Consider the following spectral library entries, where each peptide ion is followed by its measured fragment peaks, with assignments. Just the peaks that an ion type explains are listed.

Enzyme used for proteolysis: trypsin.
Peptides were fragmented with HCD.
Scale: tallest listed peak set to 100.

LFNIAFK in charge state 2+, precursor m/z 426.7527
	120.081; 100 imm. F
	129.103; 34 y1-H2O
	130.087; 18 y1-NH3
	147.114; 39 y1
	233.166; 27 a2
	261.160; 7 b2
	294.183; 23 y2
	299.173; 10 NIA internal
	365.220; 15 y3
	375.205; 7 b3
	446.244; 5 FNIA internal
	478.306; 5 y4
	592.348; 14 y5
	739.418; 13 y6
Probability correct: 0.98

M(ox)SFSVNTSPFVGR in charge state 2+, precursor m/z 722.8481
	120.081; 100 imm. F
	175.120; 40 y1
	207.081; 19 a2
	232.142; 16 y2
	235.076; 45 b2
	364.134; 9 b3-H2O
	382.145; 35 b3
	451.166; 11 b4-H2O
	575.335; 27 y5
	662.365; 28 y6
	763.411; 19 y7
	859.455; 10 y8-H2O
	860.433; 11 y8-NH3
	877.458; 68 y8
	976.533; 26 y9
	1046.529; 10 y10-NH3
	1063.560; 54 y10
Probability correct: 0.99

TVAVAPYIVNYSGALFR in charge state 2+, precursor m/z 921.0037
	120.081; 29 imm. F
	136.076; 49 imm. Y
	143.119; 14 VA-CO internal
	169.098; 5 AP internal
	171.113; 16 VA internal
	173.129; 30 a2
	175.120; 20 y1
	185.165; 6 IV-CO internal
	201.124; 42 b2
	213.161; 4 IV internal
	233.130; 10 PY-CO internal
	242.152; 6 AVA internal
	254.151; 15 b3-H2O
	261.125; 16 PY internal
	272.162; 63 b3
	343.238; 6 a4
	353.220; 8 b4-H2O
	371.231; 16 b4
	374.209; 11 PYI internal
	424.259; 7 b5-H2O
	650.367; 10 y6
	700.377; 6 y12++
	813.429; 8 y7
	927.473; 21 y8
	1026.542; 27 y9
	1139.629; 14 y10
	1302.691; 9 y11
	1399.745; 100 y12
	1470.780; 30 y13
	1640.898; 4 y15
Probability correct: 0.99